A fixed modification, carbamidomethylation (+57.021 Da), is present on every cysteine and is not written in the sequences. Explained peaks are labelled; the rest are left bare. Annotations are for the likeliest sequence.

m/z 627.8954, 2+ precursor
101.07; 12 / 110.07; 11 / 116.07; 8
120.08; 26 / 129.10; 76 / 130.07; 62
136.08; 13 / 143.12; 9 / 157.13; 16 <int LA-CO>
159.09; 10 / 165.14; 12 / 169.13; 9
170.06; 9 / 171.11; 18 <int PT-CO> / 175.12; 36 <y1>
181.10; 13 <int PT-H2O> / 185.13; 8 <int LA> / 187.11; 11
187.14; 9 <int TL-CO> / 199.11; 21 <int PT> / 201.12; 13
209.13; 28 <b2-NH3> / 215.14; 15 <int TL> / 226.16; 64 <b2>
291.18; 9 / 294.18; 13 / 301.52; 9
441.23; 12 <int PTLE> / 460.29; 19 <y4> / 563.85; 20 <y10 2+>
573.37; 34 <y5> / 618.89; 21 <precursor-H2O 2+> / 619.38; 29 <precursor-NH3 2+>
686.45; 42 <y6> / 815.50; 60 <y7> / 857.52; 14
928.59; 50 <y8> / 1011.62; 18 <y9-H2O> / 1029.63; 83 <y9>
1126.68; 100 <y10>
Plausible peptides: {"KPTLELLTLAR": 0.99}
PTMs: none
Theoretical neutral mass: 1253.7707 Da
Precursor error: +4.4 ppm
Share of listed intensity explained: 69%
Source protein: Electron transfer flavoprotein subunit alpha/FixB family protein (OGH68_04225, A0ABY6I1B5)
Species: Streptomyces peucetius
Residues the ladder does not order: T8-A10

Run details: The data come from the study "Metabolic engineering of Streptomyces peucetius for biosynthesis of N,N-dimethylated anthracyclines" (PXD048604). The sample was obtained from Streptomyces peucetius subsp. caesius. Digestion protease: trypsin. Mass spectrometer Q Exactive HF, fragmentation HCD.